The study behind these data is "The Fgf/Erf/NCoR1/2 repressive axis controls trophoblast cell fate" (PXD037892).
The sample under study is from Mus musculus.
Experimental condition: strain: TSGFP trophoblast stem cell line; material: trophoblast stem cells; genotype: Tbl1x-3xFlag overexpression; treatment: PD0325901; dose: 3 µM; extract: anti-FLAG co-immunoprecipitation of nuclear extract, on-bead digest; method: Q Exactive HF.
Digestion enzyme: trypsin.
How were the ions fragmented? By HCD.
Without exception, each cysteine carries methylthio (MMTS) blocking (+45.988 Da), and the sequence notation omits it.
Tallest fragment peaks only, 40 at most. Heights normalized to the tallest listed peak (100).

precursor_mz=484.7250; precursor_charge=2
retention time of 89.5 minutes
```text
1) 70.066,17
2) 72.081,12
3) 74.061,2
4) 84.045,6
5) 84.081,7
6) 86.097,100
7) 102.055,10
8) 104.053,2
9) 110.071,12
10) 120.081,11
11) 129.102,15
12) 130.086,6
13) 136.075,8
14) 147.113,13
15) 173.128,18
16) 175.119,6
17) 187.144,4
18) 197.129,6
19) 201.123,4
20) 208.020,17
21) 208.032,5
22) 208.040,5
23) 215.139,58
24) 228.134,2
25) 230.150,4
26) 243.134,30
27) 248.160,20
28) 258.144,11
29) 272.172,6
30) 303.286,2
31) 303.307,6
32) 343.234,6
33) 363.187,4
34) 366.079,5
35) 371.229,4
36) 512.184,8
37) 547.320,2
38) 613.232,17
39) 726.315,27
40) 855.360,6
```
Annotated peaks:
147.11  y1+ +K
248.16  y2+ +T
363.19  y3+ +D
512.18  y4+ +C
613.23  y5+ +T
726.32  y6+ +L
855.36  y7+ +E
243.13  b2+ +LE
129.10  y1-H2O+
130.09  y1-NH3+
230.15  y2-H2O+
215.14  a2+
366.08  internal TCD
74.06  imm T
84.05  imm E-H2O
84.08  imm K-NH3
86.10  imm L/I
102.06  imm E
Proposed peptide: LELTCDTK
Match confidence: 99%
Runners-up: none in contention
Modified residues: only the fixed ones
Elemental formula: C39H69N9O15S2
Monoisotopic mass: 967.4355 Da
Precursor mass error: -0.0 ppm
Explained intensity: 67%
Organism: Mus musculus